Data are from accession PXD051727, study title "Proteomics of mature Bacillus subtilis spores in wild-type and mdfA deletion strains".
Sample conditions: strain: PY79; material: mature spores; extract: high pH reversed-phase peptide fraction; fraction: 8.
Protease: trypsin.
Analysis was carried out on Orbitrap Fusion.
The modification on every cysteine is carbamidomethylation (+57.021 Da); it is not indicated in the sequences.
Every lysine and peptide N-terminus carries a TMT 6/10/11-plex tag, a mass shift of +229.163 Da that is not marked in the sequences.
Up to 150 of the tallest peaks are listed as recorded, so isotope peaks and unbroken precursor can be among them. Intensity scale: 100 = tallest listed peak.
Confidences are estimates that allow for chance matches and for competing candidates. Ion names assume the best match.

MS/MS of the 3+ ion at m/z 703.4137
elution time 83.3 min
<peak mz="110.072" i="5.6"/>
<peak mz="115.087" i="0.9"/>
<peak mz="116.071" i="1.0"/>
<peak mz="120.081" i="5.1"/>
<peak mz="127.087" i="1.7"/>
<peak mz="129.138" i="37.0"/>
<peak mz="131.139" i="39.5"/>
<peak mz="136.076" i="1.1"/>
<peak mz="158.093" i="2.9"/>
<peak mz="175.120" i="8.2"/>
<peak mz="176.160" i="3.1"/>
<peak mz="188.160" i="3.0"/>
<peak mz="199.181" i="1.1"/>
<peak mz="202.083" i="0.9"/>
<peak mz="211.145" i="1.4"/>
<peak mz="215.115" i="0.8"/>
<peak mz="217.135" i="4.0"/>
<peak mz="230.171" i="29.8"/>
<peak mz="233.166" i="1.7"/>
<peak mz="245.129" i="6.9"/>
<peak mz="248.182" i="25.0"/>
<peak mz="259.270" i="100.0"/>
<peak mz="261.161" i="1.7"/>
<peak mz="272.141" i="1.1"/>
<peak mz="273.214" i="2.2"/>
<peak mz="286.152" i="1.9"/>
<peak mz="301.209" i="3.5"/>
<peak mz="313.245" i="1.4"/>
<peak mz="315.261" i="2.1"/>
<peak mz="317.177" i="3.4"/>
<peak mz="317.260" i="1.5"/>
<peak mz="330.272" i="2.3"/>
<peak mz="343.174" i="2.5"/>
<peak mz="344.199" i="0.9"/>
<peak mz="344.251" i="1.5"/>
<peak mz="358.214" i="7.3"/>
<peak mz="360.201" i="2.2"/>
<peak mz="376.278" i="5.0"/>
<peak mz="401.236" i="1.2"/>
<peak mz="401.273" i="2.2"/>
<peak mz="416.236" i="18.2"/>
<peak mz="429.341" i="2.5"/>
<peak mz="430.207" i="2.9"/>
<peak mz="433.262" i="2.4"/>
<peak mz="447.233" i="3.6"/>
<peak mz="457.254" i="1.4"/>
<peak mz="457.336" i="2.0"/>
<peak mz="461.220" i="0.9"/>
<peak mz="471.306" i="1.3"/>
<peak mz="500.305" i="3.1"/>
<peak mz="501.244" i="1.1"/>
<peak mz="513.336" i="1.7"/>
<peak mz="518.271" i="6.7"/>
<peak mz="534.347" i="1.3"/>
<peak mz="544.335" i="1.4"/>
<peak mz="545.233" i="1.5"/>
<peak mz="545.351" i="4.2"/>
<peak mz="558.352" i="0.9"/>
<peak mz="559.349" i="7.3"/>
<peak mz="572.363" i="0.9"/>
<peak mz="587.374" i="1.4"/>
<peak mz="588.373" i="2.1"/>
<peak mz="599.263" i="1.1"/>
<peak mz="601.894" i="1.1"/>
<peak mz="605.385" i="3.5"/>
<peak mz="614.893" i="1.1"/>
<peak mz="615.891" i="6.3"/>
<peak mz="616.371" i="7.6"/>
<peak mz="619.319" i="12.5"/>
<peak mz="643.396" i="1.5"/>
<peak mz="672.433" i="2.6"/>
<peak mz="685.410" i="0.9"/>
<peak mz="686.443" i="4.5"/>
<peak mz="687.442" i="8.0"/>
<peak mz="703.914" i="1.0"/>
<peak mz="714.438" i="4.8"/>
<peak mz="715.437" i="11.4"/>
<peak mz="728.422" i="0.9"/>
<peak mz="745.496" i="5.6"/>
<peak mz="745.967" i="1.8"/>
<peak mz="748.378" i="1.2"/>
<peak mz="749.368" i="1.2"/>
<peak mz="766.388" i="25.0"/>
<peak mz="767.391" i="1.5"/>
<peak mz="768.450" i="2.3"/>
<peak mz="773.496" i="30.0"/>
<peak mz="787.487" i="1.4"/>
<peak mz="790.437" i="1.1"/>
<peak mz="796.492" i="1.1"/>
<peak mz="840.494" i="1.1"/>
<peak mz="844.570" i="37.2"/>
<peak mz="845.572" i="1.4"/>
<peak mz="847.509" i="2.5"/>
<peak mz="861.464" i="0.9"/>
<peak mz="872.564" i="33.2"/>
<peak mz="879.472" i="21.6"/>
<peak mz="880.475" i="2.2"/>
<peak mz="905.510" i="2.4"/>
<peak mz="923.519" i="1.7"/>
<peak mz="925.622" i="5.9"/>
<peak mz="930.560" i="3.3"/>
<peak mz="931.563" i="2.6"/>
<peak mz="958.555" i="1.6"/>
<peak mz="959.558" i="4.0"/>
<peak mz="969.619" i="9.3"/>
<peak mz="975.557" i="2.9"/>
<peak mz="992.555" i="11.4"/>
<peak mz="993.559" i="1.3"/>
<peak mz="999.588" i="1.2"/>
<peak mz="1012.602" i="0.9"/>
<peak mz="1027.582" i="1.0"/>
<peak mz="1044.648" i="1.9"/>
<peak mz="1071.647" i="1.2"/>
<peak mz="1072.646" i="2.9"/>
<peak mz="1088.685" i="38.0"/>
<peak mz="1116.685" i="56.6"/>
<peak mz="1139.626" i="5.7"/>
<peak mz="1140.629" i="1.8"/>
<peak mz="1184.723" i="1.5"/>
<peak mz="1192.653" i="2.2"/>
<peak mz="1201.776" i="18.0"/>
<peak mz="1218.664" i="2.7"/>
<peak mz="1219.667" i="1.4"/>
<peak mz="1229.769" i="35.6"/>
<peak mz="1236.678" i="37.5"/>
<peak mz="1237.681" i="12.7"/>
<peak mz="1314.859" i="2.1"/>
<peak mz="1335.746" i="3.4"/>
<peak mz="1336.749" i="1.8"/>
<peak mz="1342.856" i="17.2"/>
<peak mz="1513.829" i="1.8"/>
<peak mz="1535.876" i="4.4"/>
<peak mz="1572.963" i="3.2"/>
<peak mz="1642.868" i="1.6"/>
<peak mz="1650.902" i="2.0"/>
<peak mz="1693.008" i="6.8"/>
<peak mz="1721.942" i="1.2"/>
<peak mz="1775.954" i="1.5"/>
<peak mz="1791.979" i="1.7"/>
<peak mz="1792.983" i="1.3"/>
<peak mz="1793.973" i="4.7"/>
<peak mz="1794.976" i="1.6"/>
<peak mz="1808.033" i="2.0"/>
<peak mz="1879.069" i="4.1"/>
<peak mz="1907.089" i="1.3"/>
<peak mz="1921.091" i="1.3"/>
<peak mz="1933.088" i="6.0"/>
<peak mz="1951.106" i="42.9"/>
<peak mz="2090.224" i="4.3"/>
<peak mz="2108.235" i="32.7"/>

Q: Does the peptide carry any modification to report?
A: No, none.

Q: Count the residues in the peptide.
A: The peptide has 16 residues.

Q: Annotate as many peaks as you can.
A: 175.12 (y(1) +R); 360.20 (y(4) +GGA); 447.23 (y(5) +S); 518.27 (y(6) +A); 619.32 (y(7) +T); 766.39 (y(8) +F); 879.47 (y(9) +I); 992.56 (y(10) +I); 1139.63 (y(11) +F); 1236.68 (y(12) +P); 1335.75 (y(13) +V); 1693.01 (y(14) +K); 1808.03 (y(15) +D); 301.21 (b(1) +A); 416.24 (b(2) +D); 773.50 (b(3) +K); 872.56 (b(4) +V); 969.62 (b(5) +P); 1116.69 (b(6) +F); 1229.77 (b(7) +I); 1342.86 (b(8) +I); 158.09 (y(1)-NH3); 286.15 (y(3)-NH3); 343.17 (y(4)-NH3); 430.21 (y(5)-NH3); 215.12 (y(5)-H2O++); 501.24 (y(6)-NH3); 748.38 (y(8)-H2O); 749.37 (y(8)-NH3); 861.46 (y(9)-H2O); 1218.66 (y(12)-H2O); 1572.96 (b(10)-H2O); 958.56 (b(15)-H2O++); 273.21 (a(1)); 745.50 (a(3)); 844.57 (a(4)); 1088.69 (a(6)); 1201.78 (a(7)); 1314.86 (a(8)); 2108.24 (p); 202.08 (internal SGG); 217.14 (internal PF-CO); 233.17 (internal FI-CO); 245.13 (internal PF); 261.16 (internal FI); 344.20 (internal VPF); 358.21 (internal PFI); 429.34 (internal KV-CO); 457.34 (internal KV); 572.36 (internal DKV); 120.08 (imm. F); 230.17 (whole tag); 129.14 (reporter ion); 131.14 (reporter ion); 767.39 (y(8) iso1); 845.57 (a(4) iso1); 880.48 (y(9) iso1); 993.56 (y(10) iso1); 1140.63 (y(11) iso1); 1219.67 (y(12)-H2O iso1); 1237.68 (y(12) iso1); 1336.75 (y(13) iso1)

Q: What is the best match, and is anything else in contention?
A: ADKVPFIIFTASGGAR
Certainty: secure, 99%

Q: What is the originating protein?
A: Acetyl-coenzyme A carboxylase carboxyl transferase subunit beta (accD, C0SP93), residues 153 to 168.